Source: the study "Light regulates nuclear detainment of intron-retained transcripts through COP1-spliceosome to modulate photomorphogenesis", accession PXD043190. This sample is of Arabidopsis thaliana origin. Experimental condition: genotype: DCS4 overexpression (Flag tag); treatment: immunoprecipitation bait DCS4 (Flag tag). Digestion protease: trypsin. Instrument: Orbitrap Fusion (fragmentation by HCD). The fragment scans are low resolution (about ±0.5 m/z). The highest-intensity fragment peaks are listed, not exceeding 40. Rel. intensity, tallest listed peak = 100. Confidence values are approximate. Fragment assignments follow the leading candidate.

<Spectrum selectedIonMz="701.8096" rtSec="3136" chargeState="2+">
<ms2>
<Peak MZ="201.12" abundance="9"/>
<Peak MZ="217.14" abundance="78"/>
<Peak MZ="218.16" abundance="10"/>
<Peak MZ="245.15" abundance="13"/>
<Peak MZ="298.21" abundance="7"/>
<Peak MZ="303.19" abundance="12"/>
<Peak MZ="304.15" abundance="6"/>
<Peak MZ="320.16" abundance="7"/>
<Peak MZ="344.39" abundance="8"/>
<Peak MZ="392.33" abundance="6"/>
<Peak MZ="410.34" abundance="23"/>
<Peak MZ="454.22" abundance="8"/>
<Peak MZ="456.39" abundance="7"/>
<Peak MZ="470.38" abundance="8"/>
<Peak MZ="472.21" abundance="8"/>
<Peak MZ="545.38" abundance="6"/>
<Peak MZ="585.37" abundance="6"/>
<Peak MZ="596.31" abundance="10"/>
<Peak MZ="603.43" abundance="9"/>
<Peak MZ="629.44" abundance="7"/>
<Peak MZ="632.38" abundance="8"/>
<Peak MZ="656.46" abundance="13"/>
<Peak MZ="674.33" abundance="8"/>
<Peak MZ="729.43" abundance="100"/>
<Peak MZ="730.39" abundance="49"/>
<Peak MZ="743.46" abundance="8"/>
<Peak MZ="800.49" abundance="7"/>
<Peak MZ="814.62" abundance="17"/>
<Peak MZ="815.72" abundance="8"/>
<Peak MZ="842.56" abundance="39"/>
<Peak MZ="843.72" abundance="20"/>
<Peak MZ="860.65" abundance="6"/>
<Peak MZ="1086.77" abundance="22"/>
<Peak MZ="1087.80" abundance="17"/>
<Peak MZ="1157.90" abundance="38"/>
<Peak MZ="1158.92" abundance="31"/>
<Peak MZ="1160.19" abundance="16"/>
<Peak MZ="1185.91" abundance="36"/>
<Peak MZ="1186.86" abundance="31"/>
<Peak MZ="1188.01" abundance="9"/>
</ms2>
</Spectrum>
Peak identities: 320.16 = y2; 632.38 = y5; 729.43 = y6; 800.49 = y7; 217.14 = b2; 603.43 = b6; 674.33 = b7; 303.19 = y2-NH3; 472.21 = b5-H2O; 585.37 = b6-H2O; 656.46 = b7-H2O; 743.46 = a8; 730.39 = y6+i
Leading candidate: ESDTGLAPPSQWD
P(correct): 60%
Neutral mass: 1401.605 Da